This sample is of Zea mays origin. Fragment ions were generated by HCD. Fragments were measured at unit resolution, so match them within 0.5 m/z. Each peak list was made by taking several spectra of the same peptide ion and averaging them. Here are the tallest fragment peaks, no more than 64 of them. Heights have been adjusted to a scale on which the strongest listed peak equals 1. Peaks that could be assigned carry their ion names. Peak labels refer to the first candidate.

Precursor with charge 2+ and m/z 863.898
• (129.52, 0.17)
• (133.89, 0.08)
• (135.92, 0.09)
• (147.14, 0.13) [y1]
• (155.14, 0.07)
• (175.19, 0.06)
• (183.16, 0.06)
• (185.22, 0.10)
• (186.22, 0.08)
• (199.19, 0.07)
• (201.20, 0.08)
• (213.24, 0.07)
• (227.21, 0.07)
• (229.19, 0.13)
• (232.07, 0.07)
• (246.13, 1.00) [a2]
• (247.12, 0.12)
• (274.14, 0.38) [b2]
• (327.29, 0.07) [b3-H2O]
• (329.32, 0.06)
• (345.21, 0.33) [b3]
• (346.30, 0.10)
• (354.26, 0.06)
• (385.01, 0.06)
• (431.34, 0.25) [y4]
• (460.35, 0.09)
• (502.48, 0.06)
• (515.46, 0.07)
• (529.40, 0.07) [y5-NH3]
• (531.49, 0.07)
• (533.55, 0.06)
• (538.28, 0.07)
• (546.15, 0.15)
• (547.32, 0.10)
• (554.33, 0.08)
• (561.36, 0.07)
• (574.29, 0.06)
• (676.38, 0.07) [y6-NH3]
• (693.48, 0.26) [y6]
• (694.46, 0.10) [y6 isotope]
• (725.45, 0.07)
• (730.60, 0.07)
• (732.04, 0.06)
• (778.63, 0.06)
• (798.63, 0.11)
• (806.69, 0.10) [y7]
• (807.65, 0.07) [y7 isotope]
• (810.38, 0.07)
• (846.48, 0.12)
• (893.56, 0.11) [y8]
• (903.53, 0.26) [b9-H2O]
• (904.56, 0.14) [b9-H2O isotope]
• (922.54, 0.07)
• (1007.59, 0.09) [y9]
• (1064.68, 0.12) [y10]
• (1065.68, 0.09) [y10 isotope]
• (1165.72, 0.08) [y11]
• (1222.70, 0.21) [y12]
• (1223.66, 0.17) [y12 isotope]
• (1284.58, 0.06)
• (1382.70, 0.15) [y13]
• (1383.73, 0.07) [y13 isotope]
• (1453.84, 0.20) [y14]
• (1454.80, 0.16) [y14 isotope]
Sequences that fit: {"C(cam)IAC(cam)GTGNSIFDGNIK": 0.99}
Modified residues: carbamidomethylation on C1 and carbamidomethylation on C4 | Theoretical neutral mass: 1725.7814 Da | Bonds covered: 11 of 15